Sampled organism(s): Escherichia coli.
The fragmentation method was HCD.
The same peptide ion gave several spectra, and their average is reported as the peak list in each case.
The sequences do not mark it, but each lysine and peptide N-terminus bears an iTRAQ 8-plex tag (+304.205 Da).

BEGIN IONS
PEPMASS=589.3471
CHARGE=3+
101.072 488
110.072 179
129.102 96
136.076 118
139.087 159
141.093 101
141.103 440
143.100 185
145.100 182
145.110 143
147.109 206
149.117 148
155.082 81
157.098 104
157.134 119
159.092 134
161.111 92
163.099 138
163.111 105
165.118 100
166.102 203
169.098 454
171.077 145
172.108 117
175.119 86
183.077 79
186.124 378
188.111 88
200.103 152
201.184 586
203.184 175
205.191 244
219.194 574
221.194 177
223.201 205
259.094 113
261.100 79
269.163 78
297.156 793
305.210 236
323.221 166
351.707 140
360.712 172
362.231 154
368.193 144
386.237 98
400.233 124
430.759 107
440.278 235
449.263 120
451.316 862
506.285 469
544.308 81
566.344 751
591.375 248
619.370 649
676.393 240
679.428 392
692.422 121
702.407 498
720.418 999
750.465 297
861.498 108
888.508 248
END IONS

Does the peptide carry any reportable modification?
The answer is no.

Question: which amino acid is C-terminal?
That is lysine (K).

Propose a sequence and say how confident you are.
GSGLTPAQALDK
Posterior probability: 99%
Other contenders: n/a

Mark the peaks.
101.07 [imm. Q] | 297.16 [int. PAQ] | 305.21 [whole tag] | 362.23 [b1] | 368.19 [int. PAQA] | 430.76 [y5-18(2+)] | 449.26 [b2] | 451.32 [y1] | 506.29 [b3] | 566.34 [y2] | 591.38 [a4] | 619.37 [b4] | 679.43 [y3] | 692.42 [a5] | 702.41 [b5-18] | 720.42 [b5] | 750.47 [y4] | 861.50 [y5-17] | 888.51 [b7]

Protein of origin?
AMP nucleosidase (amn, P0AE12), residues 5 to 16.